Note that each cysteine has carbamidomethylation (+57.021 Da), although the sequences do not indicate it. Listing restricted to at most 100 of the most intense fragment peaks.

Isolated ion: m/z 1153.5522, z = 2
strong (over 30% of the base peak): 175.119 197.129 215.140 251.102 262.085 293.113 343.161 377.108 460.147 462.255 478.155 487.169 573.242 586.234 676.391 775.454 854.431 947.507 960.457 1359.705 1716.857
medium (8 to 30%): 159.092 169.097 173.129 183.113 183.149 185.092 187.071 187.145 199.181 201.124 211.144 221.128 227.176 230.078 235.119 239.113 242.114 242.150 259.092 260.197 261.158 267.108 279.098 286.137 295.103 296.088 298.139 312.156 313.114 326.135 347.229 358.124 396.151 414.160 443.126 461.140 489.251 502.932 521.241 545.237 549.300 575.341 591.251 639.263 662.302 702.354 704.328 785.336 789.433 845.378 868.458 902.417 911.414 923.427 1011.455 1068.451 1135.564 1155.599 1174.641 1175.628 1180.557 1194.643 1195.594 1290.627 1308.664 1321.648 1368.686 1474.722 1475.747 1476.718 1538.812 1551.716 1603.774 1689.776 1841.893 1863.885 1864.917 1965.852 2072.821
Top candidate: M(+15.99)NDTILENGQNIGDVTLDSIK
Certainty: 0.90
Other possibilities: n/a
Molecular formula: C95H160N26O38S; Precursor mass error: -9.1 ppm; Matched intensity: 33%; Cleavages seen: 14 of 20; Measured neutral mass: 2305.090 Da; Order taken from the database: M1-N2, E7-N8, G9-Q10, N11-I12, G13-D14, I20-K21
Interpreted peaks:
260.197  y2
262.085  b2
286.137  int(IGD)
313.114  b3-CH4SO
347.229  y3
377.108  b3
414.160  b4-CH4SO
460.147  b4-H2O
461.140  b4-NH3
462.255  y4
478.155  b4
573.242  b5-H2O
575.341  y5
591.251  b5
676.391  y6
704.328  b6
775.454  y7
947.507  y9
1174.641  y11
1359.705  y13

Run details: Taxonomy: Schistosoma mansoni. The sample: material: male posterior third (back end); time: adult, 45 days after mouse infection; sex: male. Protein cleavage by trypsin.